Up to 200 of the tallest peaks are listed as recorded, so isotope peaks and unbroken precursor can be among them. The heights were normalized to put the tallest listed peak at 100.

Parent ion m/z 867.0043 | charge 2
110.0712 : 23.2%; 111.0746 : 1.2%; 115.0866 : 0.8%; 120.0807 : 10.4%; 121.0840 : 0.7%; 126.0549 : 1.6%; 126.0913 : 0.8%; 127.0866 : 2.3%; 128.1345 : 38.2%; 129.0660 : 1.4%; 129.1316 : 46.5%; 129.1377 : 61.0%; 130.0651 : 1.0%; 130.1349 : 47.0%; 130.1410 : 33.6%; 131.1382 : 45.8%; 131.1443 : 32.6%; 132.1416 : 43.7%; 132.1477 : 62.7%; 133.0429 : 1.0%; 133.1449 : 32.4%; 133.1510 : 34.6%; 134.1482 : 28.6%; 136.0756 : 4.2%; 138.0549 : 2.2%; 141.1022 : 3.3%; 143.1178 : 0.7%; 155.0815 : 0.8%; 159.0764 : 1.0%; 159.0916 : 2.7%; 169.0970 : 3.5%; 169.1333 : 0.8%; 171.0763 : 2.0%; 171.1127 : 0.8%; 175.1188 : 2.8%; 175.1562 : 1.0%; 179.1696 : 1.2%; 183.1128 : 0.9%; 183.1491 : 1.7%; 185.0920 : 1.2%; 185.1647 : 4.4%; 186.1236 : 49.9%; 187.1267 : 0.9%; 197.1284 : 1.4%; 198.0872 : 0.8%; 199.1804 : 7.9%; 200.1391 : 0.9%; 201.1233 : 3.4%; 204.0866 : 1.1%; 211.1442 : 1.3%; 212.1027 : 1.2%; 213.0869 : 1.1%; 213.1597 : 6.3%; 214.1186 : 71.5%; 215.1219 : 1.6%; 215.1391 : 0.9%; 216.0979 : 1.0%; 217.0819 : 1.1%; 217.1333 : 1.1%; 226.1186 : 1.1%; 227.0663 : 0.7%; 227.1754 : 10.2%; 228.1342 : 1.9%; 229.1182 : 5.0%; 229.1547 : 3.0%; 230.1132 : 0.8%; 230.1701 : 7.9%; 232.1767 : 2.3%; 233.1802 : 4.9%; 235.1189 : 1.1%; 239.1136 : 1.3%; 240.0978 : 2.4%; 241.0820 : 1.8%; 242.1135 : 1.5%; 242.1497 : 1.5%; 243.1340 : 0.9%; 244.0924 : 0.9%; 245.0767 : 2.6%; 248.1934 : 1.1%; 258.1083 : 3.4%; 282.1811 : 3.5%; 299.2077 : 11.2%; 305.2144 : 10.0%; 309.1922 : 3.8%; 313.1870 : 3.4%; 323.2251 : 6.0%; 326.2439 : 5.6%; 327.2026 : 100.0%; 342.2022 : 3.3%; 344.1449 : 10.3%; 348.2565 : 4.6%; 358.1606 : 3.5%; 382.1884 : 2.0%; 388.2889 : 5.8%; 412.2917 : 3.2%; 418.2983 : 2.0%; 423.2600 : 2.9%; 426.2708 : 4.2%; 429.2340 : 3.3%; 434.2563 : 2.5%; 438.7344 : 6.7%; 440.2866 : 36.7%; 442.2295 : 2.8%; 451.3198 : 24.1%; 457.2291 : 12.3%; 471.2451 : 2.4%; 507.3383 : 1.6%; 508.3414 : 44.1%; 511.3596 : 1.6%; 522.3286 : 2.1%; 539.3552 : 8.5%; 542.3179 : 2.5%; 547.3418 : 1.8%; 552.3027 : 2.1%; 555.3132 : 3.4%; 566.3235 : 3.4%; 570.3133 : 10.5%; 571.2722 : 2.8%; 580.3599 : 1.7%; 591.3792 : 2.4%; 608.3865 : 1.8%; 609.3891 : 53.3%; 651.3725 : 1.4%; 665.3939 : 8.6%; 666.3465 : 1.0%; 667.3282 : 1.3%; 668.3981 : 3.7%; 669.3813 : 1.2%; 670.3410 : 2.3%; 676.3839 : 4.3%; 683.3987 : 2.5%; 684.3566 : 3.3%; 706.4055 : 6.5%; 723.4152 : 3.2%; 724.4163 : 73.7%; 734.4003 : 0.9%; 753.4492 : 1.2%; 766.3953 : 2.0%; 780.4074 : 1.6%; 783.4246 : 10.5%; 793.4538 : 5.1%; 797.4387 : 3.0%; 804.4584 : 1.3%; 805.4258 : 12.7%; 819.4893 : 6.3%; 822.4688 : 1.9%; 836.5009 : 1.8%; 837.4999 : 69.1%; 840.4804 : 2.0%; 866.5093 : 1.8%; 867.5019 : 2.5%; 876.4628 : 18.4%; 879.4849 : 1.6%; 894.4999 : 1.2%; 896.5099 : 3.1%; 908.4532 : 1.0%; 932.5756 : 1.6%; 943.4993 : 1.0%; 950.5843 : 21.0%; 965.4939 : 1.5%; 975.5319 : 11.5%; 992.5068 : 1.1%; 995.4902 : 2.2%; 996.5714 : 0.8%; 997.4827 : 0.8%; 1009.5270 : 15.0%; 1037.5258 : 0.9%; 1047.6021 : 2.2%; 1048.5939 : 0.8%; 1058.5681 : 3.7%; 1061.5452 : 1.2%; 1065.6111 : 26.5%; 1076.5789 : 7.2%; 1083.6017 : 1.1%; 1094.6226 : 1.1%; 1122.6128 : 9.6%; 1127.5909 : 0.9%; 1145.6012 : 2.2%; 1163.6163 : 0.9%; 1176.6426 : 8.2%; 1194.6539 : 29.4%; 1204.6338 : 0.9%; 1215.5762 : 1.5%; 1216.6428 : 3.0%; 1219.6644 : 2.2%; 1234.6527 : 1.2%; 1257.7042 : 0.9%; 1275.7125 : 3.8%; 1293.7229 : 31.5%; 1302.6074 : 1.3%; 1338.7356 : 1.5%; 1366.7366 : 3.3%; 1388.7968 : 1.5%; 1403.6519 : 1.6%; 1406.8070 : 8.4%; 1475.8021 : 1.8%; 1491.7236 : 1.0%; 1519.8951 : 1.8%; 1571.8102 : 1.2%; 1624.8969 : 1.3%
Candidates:
* NVLIVEDIIDTGK(+304.21) (prob. 99%)
Elemental formula: C71[13C]7H134N16[15N]2O25; Explained intensity: 78%; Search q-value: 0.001; Residues whose order the peaks leave open: N1-V2
Matched peaks: 128.1345 [reporter ion]; 129.1316 [reporter ion]; 129.1377 [reporter ion]; 130.1349 [reporter ion]; 130.1410 [reporter ion]; 131.1382 [reporter ion]; 131.1443 [reporter ion]; 132.1416 [reporter ion]; 132.1477 [reporter ion]; 133.1449 [reporter ion]; 133.1510 [reporter ion]; 134.1482 [reporter ion]; 159.0764 [int(TG)]; 185.1647 [int(VL-CO)]; 186.1236 [a2]; 187.1267 [a2 isotope]; 199.1804 [int(LI-CO)]; 201.1233 [int(VE-CO)]; 213.1597 [int(VL)]; 214.1186 [b2]; 215.1219 [b2 isotope]; 217.0819 [int(DT)]; 227.0663 [int(ED-H2O)]; 227.1754 [int(LI)]; 229.1182 [int(VE)]; 245.0767 [int(ED)]; 299.2077 [a3]; 305.2144 [intact tag]; 309.1922 [b3-H2O]; 326.2439 [int(VLI)]; 327.2026 [b3]; 342.2022 [int(IVE)]; 344.1449 [int(VED)]; 358.1606 [int(EDI)]; 412.2917 [a4]; 423.2600 [b4-NH3]; 440.2866 [b4]; 451.3198 [y1]; 457.2291 [int(IVED)]; 471.2451 [int(EDII)]; 508.3414 [y2]; 511.3596 [a5]; 522.3286 [b5-NH3]; 539.3552 [b5]; 591.3792 [y3-H2O]; 609.3891 [y3]; 651.3725 [b6-NH3]; 668.3981 [b6]; 706.4055 [y4-H2O]; 724.4163 [y4]; 766.3953 [b7-NH3]; 783.4246 [b7]; 819.4893 [y5-H2O]; 837.4999 [y5]; 879.4849 [b8-NH3]; 896.5099 [b8]; 932.5756 [y6-H2O]; 950.5843 [y6]; 1047.6021 [y7-H2O]; 1065.6111 [y7]; 1176.6426 [y8-H2O]; 1194.6539 [y8]; 1275.7125 [y9-H2O]; 1293.7229 [y9]; 1388.7968 [y10-H2O]; 1406.8070 [y10]; 1519.8951 [y11]

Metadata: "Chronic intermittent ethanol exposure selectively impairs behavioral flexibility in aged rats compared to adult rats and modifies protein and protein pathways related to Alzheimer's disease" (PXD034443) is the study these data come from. Sample species: Rattus norvegicus. Recorded for this sample: material: hippocampus; time: aged (70 weeks old at start); tmt mix: ethanol gavage and water gavage rats; fraction: 17. The proteins had been digested by trypsin. What were the spectra measured on? Q Exactive HF.